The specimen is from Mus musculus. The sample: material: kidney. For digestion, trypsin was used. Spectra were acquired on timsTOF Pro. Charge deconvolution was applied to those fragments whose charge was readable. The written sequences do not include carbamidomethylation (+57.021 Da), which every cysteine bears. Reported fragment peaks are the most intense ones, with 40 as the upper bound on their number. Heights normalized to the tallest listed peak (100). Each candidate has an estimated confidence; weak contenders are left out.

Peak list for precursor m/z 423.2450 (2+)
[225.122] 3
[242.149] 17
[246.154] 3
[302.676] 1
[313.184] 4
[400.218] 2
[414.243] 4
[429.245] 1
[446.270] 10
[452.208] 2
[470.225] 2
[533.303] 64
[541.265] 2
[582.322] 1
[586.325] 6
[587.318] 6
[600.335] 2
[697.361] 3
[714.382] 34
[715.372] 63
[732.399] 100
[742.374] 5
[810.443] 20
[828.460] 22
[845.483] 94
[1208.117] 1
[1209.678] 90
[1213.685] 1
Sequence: LQASK[Lactyl]AR
Match confidence: 75%
Competing matches: other, probability 25%
Measured neutral mass: 844.475 Da
Fragment matches: b2-17 225.122, b2 242.149, y2 246.154, y5^2+ 302.676, b3 313.184, b4 400.218, precursor-18^2+ 414.243, y3-17 429.245, y3 446.270, y4 533.303, b5-18 582.322, y5-18 586.325, y5-17 587.318, b5 600.335, y6-18 714.382, y6-17 715.372, y6 732.399, precursor 845.483